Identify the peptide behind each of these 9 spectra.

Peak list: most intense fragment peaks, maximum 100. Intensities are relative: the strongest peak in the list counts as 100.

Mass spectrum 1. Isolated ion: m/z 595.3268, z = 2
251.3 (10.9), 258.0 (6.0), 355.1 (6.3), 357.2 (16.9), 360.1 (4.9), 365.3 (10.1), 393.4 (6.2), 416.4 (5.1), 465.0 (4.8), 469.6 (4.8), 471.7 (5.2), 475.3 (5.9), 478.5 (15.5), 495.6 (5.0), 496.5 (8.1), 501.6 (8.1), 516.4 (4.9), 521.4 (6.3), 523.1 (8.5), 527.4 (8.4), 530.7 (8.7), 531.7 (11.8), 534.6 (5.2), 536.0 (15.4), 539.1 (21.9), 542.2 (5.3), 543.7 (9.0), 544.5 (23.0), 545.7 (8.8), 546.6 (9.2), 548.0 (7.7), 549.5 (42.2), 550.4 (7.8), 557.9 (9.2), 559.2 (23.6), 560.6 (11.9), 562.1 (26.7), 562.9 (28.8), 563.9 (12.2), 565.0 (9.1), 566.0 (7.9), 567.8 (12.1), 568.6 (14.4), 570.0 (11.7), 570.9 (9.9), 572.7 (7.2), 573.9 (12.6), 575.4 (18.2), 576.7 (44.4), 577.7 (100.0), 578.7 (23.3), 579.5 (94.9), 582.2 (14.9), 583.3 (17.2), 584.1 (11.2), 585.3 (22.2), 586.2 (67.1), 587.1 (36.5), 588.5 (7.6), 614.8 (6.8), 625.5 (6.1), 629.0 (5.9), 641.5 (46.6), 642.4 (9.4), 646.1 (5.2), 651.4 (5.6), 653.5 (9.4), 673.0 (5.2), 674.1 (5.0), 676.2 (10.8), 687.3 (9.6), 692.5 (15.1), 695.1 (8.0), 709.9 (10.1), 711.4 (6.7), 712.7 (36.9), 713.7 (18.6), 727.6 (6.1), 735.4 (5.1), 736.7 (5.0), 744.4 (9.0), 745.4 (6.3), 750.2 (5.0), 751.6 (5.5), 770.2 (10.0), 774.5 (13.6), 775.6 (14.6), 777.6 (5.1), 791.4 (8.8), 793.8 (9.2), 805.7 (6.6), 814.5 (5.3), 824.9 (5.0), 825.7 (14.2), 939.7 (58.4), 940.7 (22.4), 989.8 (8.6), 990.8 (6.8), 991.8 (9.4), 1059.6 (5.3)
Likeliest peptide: LHNLAPQPGSR
Match confidence: 0.99
Modifications: none
Intensity explained: 30%
Fragment matches: 416.4 y4 | 544.5 y5 | 641.5 y6 | 712.7 y7 | 825.7 y8 | 939.7 y9 | 539.1 y10++ | 251.3 b2 | 365.3 b3 | 478.5 b4 | 549.5 b5 | 774.5 b7 | 586.2 precursor-H2O++ | 545.7 y5 isotope | 550.4 b5 isotope | 642.4 y6 isotope | 713.7 y7 isotope | 940.7 y9 isotope

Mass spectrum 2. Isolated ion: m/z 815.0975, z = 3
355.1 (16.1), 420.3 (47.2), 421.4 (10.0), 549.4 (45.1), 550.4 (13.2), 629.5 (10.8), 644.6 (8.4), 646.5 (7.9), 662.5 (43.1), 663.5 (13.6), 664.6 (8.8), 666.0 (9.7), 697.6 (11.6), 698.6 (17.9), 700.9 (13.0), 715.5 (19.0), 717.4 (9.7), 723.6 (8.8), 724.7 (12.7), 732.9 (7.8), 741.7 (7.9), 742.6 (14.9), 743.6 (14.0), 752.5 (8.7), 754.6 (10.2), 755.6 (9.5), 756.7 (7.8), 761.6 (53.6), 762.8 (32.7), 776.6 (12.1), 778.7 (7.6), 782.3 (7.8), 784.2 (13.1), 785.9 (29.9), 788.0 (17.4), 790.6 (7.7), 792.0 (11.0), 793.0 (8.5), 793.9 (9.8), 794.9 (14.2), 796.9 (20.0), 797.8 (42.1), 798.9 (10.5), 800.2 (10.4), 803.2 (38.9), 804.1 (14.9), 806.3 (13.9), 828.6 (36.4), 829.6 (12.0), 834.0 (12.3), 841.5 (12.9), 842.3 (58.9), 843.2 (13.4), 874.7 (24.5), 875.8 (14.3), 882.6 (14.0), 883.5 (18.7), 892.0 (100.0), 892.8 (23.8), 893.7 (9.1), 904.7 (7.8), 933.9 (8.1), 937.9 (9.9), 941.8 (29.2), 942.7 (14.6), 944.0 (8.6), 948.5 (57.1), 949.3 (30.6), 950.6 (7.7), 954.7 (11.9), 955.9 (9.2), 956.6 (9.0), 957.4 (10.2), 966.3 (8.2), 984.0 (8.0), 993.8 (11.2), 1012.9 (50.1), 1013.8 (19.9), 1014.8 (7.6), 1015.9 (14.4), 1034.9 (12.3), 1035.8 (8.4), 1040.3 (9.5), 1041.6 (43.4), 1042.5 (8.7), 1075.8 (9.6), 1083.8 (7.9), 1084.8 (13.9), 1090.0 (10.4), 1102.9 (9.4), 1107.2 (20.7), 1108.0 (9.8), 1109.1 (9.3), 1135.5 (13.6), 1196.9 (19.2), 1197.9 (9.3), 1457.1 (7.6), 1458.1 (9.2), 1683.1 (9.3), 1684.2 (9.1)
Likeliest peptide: QVSSELAILAEEADLIVLEGMGR
Match confidence: 0.99
Modifications: none
Intensity explained: 44%
Fragment matches: 420.3 y4 | 549.4 y5 | 662.5 y6 | 761.6 y7 | 874.7 y8 | 1102.9 y10 | 957.4 y18++ | 715.5 b7 | 828.6 b8 | 941.8 b9 | 1457.1 b14 | 785.9 b15++ | 1683.1 b16 | 842.3 b16++ | 892.0 b17++ | 1135.5 b22++ | 698.6 b7-NH3 | 776.6 b15-H2O++ | 882.6 b17-H2O++ | 1012.9 b19++ or b10 | 421.4 y4 isotope | 550.4 y5 isotope | 663.5 y6 isotope | 762.8 y7 isotope | 829.6 b8 isotope | 875.8 y8 isotope | 942.7 b9 isotope | 1684.2 b16 isotope

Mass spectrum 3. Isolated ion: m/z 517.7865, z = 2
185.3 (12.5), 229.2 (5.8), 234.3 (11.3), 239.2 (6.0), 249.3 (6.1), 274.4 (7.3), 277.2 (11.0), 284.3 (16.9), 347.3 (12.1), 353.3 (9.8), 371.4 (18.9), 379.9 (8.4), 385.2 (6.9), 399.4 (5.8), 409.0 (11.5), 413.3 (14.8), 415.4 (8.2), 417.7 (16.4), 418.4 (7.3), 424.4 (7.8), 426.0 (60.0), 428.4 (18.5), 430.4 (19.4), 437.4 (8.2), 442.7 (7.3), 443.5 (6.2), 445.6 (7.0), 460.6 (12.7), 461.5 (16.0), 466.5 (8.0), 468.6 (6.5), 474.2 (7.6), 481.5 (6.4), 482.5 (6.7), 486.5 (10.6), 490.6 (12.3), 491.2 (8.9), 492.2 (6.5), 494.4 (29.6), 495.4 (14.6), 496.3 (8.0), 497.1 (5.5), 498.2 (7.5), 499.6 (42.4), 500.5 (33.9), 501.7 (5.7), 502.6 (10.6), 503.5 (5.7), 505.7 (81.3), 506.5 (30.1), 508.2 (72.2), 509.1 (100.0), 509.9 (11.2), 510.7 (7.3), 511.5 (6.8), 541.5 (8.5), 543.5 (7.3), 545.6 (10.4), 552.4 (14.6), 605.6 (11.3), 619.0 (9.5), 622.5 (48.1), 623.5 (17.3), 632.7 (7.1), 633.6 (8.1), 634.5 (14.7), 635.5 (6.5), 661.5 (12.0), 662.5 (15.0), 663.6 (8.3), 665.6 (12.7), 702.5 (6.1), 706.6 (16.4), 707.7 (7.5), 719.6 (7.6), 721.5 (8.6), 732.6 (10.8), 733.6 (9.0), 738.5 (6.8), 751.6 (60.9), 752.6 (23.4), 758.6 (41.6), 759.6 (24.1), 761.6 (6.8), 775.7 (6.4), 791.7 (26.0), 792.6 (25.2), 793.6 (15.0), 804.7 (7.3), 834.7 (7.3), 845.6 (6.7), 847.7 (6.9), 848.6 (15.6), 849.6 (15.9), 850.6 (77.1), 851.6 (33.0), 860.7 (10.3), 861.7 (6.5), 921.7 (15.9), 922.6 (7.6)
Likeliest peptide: LAVEQGYVR
Match confidence: 0.99
Modifications: none
Intensity explained: 36%
Protein's organism: Selaginella moellendorffii
Fragment matches: 274.4 y2 | 437.4 y3 | 494.4 y4 | 622.5 y5 | 751.6 y6 | 850.6 y7 | 426.0 y7++ | 921.7 y8 | 461.5 y8++ | 185.3 b2 | 284.3 b3 | 413.3 b4 | 541.5 b5 | 761.6 b7 | 860.7 b8 | 509.1 precursor-H2O++ | 623.5 y5 isotope | 752.6 y6 isotope | 851.6 y7 isotope | 861.7 b8 isotope | 922.6 y8 isotope

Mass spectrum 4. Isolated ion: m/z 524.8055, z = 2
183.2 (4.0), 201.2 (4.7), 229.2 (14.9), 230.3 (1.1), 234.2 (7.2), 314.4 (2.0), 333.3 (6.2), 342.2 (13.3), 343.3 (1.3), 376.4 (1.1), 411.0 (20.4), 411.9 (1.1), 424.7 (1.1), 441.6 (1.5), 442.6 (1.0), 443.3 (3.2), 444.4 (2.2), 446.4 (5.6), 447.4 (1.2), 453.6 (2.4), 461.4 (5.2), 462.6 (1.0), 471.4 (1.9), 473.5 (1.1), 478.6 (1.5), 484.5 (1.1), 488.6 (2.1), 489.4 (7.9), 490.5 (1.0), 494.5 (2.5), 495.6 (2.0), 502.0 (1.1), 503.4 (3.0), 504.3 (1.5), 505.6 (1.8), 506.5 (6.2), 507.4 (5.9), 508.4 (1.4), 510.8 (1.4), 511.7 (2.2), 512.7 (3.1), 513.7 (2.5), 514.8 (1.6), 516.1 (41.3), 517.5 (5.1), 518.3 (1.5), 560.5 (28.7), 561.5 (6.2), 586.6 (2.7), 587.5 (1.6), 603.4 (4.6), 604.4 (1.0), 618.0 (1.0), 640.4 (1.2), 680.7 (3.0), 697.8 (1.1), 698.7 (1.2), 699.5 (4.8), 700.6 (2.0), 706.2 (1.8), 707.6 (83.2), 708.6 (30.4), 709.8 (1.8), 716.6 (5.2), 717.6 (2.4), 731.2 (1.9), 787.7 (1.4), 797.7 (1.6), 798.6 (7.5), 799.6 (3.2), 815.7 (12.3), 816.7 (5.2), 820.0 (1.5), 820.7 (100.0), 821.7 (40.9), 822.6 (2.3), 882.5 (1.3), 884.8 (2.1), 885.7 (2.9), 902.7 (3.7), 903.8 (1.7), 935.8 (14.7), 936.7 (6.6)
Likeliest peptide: LDIFNIVSK
Match confidence: 0.99
Modifications: none
Intensity explained: 84%
Fragment matches: 234.2 y2 | 333.3 y3 | 446.4 y4 | 560.5 y5 | 707.6 y6 | 820.7 y7 | 411.0 y7++ | 935.8 y8 | 229.2 b2 | 342.2 b3 | 489.4 b4 | 603.4 b5 | 716.6 b6 | 815.7 b7 | 902.7 b8 | 699.5 b6-NH3 | 798.6 b7-NH3 | 884.8 b8-H2O | 885.7 b8-NH3 | 201.2 a2 | 314.4 a3 | 461.4 a4 | 516.1 precursor-H2O++ | 447.4 y4 isotope | 490.5 b4 isotope | 561.5 y5 isotope | 604.4 b5 isotope | 700.6 b6-NH3 isotope | 708.6 y6 isotope | 717.6 b6 isotope | 799.6 b7-NH3 isotope | 816.7 b7 isotope | 821.7 y7 isotope | 903.8 b8 isotope | 936.7 y8 isotope

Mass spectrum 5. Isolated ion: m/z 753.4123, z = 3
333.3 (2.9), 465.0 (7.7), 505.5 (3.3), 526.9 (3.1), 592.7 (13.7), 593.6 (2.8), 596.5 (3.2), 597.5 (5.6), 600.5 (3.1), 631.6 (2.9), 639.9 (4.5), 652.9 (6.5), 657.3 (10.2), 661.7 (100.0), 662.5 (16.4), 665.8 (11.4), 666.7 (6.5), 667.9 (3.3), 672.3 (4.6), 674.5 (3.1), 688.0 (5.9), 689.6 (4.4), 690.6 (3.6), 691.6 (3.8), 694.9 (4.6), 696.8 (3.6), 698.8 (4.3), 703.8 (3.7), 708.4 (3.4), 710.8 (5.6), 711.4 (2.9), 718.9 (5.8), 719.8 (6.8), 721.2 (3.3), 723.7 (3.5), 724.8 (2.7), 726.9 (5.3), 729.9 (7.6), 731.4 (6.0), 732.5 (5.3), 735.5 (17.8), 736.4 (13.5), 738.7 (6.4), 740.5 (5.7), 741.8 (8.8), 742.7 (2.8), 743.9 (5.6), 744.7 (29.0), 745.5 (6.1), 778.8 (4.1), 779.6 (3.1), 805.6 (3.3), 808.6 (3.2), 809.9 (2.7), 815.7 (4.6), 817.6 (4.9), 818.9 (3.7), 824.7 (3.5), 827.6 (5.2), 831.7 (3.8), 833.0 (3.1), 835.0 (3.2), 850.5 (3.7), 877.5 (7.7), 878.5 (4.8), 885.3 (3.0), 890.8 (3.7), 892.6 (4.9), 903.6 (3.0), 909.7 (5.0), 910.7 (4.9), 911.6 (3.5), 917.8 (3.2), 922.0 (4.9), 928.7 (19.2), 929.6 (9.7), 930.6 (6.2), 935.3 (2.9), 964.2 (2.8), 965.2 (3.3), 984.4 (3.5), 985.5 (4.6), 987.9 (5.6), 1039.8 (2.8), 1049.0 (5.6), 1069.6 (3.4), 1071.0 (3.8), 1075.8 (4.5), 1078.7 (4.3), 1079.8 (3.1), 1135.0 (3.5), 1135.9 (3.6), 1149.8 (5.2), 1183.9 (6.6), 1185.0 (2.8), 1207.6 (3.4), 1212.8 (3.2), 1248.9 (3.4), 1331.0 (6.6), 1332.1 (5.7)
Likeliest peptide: TGPVQIPYTLLFPSSGPGLTGR
Match confidence: 0.90
Modifications: none
Intensity explained: 20%
Fragment matches: 600.5 y6 | 744.7 y8 | 831.7 y9 | 928.7 y10 | 1075.8 y11 | 596.5 b6 | 1183.9 b11 | 592.7 b11++ | 1331.0 b12 | 657.3 b12-H2O++ or y7 | 745.5 y8 isotope | 929.6 y10 isotope | 1185.0 b11 isotope | 1332.1 b12 isotope

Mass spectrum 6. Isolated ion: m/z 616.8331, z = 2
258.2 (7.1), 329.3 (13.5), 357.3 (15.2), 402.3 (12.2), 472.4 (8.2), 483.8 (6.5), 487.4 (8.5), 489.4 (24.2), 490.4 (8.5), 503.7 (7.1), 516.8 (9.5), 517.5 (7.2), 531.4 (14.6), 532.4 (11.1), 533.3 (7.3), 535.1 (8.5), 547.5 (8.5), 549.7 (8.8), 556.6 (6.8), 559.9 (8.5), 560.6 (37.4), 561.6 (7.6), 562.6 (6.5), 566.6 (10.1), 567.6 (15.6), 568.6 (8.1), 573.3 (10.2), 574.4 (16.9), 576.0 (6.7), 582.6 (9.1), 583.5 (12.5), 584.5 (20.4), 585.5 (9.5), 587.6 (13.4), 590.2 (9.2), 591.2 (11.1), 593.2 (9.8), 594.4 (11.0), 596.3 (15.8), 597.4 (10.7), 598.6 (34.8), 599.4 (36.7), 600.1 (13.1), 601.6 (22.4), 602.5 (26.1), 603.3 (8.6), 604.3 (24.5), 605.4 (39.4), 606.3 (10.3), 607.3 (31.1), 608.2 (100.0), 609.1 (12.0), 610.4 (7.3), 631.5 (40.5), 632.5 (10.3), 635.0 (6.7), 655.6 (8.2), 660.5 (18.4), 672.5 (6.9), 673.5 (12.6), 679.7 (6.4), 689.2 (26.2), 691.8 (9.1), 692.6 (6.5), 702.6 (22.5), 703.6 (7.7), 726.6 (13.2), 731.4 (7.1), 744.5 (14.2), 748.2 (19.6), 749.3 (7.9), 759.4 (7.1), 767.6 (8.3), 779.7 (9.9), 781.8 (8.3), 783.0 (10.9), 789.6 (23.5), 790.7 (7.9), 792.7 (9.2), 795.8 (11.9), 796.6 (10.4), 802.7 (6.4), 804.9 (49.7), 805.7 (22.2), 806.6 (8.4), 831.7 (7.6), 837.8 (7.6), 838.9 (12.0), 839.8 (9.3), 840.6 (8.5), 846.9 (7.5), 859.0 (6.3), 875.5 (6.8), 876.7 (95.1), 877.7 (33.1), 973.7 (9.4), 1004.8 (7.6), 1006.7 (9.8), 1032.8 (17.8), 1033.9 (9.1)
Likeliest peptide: SLGVSSAAASNLR
Match confidence: 0.99
Modifications: none
Intensity explained: 38%
Fragment matches: 402.3 y3 | 489.4 y4 | 560.6 y5 | 631.5 y6 | 702.6 y7 | 789.6 y8 | 876.7 y9 | 1032.8 y11 | 258.2 b3 | 357.3 b4 | 531.4 b6 | 602.5 b7 | 673.5 b8 | 744.5 b9 | 831.7 b10 | 472.4 y4-NH3 | 608.2 precursor-H2O++ | 490.4 y4 isotope | 561.6 y5 isotope | 603.3 b7 isotope | 632.5 y6 isotope | 703.6 y7 isotope | 790.7 y8 isotope | 877.7 y9 isotope | 1033.9 y11 isotope

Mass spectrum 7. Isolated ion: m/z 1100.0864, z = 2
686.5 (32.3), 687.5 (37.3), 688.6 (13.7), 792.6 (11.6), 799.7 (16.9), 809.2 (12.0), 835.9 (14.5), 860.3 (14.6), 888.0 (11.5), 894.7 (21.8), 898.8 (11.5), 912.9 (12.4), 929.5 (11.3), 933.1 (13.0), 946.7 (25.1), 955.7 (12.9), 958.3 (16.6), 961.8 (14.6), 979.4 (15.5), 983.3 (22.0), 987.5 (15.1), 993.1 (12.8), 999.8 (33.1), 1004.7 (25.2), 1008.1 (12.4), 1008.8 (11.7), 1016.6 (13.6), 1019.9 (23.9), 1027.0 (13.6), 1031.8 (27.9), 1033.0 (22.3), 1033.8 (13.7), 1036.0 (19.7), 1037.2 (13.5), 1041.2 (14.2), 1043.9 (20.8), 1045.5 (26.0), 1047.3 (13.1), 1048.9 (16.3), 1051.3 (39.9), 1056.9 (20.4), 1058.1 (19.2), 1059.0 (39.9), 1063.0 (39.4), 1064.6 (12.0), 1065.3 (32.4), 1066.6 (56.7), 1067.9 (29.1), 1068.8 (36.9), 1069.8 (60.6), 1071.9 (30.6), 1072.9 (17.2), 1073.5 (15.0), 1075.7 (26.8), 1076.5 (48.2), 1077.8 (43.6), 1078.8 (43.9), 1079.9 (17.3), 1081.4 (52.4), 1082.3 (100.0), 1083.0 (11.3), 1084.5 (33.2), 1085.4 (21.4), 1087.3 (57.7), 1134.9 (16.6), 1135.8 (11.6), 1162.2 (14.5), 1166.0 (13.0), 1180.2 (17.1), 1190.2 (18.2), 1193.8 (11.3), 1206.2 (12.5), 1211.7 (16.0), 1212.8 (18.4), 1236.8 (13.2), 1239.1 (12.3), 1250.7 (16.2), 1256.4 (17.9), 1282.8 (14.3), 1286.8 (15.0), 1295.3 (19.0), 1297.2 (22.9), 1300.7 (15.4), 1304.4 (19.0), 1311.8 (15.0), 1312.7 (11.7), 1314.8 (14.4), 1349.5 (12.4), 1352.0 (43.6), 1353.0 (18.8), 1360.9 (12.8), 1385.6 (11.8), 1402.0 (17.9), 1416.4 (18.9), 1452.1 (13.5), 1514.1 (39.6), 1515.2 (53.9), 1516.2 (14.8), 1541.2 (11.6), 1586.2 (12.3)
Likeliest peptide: ITQATVAYTNHTVLPEALEK
Match confidence: 0.90
Modifications: none
Intensity explained: 13%
Protein's organism: Selaginella moellendorffii
Fragment matches: 686.5 y6 | 799.7 y7 | 898.8 y8 | 999.8 y9 | 1250.7 y11 | 1352.0 y12 | 1515.2 y13 | 1586.2 y14 | 1514.1 b14 | 1353.0 y12 isotope | 1516.2 y13 isotope

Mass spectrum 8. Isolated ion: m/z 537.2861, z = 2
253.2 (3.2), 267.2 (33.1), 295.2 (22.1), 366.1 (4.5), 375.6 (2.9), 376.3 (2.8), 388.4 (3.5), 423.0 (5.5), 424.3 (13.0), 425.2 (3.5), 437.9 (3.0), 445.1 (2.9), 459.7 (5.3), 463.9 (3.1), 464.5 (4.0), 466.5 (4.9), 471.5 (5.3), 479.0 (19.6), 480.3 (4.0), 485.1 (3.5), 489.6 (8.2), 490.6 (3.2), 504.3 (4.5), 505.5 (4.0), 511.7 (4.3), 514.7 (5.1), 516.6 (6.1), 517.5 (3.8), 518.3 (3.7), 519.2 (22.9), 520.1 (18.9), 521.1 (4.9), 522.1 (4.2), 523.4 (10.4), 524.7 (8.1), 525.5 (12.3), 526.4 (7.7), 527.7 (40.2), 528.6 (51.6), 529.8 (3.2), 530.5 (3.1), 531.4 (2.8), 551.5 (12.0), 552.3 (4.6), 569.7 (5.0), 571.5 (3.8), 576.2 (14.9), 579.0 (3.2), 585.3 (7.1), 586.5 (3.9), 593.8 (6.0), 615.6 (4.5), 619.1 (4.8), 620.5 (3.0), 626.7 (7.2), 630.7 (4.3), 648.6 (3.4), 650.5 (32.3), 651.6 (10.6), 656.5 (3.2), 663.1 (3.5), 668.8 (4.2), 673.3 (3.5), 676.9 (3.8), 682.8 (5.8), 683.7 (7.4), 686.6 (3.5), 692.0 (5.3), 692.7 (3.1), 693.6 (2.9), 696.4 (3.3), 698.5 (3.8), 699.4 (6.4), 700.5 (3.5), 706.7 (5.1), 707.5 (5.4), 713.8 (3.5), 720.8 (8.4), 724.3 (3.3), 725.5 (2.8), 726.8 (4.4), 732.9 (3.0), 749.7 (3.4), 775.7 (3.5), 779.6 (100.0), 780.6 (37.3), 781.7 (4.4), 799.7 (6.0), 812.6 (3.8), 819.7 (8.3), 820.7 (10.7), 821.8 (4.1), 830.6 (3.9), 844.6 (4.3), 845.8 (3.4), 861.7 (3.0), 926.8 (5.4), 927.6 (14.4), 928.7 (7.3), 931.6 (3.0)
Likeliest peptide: FFEVYIQK
Match confidence: 0.99
Modifications: none
Intensity explained: 42%
Fragment matches: 388.4 y3 | 551.5 y4 | 650.5 y5 | 779.6 y6 | 295.2 b2 | 424.3 b3 | 523.4 b4 | 927.6 b7 | 267.2 a2 | 528.6 precursor-H2O++ | 425.2 b3 isotope | 552.3 y4 isotope | 651.6 y5 isotope | 780.6 y6 isotope | 928.7 b7 isotope

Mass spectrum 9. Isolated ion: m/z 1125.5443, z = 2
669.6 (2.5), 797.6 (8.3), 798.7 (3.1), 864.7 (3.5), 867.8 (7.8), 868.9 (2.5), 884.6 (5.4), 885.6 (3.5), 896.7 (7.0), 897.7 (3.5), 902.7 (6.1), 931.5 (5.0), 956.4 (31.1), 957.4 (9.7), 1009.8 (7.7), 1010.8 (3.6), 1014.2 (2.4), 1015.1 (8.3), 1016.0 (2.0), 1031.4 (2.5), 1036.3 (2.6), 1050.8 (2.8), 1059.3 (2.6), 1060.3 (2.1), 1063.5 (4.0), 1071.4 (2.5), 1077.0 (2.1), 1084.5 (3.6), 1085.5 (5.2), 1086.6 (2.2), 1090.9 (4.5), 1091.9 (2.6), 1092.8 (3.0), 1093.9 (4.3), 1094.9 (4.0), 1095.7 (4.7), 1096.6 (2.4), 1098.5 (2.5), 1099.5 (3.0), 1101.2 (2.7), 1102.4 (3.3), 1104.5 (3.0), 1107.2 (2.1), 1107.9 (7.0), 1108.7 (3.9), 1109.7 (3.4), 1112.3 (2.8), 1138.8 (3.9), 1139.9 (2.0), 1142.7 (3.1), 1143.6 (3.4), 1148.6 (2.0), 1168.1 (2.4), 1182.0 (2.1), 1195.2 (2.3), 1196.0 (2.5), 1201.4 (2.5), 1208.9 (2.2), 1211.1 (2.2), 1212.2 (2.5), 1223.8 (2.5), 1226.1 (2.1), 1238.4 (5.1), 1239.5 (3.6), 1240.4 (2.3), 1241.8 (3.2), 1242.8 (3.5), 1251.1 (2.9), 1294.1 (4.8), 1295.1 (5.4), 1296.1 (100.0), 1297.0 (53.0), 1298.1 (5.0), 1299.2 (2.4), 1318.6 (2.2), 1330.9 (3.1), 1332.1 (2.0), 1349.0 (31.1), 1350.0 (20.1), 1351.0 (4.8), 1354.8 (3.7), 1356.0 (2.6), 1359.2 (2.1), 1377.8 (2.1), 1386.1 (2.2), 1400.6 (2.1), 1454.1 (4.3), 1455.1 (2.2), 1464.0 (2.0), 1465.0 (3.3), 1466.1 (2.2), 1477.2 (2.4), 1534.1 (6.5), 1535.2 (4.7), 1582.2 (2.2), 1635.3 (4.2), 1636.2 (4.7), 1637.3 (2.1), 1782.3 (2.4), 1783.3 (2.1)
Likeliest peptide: M(ox)YSAFTGQPLEIVQTYTER
Match confidence: 0.99
Modifications: oxidation on M1
Intensity explained: 26%
Protein's organism: Selaginella moellendorffii
Fragment matches: 669.6 y5 | 797.6 y6 | 896.7 y7 | 1009.8 y8 | 1138.8 y9 | 1349.0 y11 | 1534.1 y13 | 1782.3 y15 | 902.7 b8 | 1241.8 b11 | 1354.8 b12 | 1454.1 b13 | 884.6 b8-H2O | 1095.7 b10-NH3 | 1223.8 b11-H2O | 798.7 y6 isotope | 897.7 y7 isotope | 1010.8 y8 isotope | 1096.6 b10-NH3 isotope | 1139.9 y9 isotope | 1350.0 y11 isotope | 1356.0 b12 isotope | 1455.1 b13 isotope | 1535.2 y13 isotope | 1783.3 y15 isotope

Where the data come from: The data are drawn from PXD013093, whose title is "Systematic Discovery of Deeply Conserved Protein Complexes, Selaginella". Origin (species): Selaginella moellendorffii. Protein cleavage by trypsin. These spectra were measured on Orbitrap Fusion Lumos. MS2 resolution: low (0.5 m/z tolerance).